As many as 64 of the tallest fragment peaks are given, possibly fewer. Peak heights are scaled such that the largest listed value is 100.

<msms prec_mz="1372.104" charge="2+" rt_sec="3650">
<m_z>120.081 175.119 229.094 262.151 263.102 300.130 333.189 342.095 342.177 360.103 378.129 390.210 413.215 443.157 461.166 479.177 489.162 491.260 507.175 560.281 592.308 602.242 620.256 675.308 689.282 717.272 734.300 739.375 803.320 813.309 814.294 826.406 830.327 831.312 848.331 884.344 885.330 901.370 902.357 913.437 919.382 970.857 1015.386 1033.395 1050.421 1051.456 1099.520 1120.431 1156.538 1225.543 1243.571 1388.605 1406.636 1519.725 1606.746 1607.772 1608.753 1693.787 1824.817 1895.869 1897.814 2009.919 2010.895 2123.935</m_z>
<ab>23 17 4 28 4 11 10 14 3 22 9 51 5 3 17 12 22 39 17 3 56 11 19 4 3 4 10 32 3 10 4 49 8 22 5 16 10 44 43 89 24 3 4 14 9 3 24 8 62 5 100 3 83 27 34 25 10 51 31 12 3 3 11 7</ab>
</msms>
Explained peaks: imm. F = 120.081; y1 = 175.119; NN internal = 229.094; y2 = 262.151; DF internal = 263.102; NNA internal = 300.130; y3 = 333.189; b3-H2O = 342.095; LNN internal = 342.177; b3 = 360.103; DDF internal = 378.129; y4 = 390.210; LNNA internal = 413.215; a4 = 479.177; b4-H2O = 489.162; y5 = 491.260; b4 = 507.175; y6 = 592.308; b5-H2O = 602.242; b5 = 620.256; b6-NH3 = 717.272; b6 = 734.300; y7 = 739.375; y8 = 826.406; b7-H2O = 830.327; b7-NH3 = 831.312; b8-H2O = 901.370; b8-NH3 = 902.357; y9 = 913.437; b8 = 919.382; b9-NH3 = 1033.395; b9 = 1050.421; y10 = 1099.520; b10-NH3 = 1120.431; y11 = 1156.538; y12 = 1243.571; y13 = 1406.636; y14 = 1519.725; y15 = 1606.746; y16 = 1693.787; y17 = 1824.817; y18 = 1895.869; y19 = 2009.919; y20 = 2123.935
Likeliest peptide: EDDFLNNAMSSLYSGWSSFTTGASR
Estimated confidence: almost certain
Molecular formula: C118H171N31O43S | Calculated mass: 2742.1868 Da | Bond coverage: 22 of 24 | Species: Homo sapiens | Residues whose order the peaks leave open: E1-D3

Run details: The sample was prepared from Homo sapiens. Protease for the digest: trypsin. Spectra were acquired by HCD fragmentation.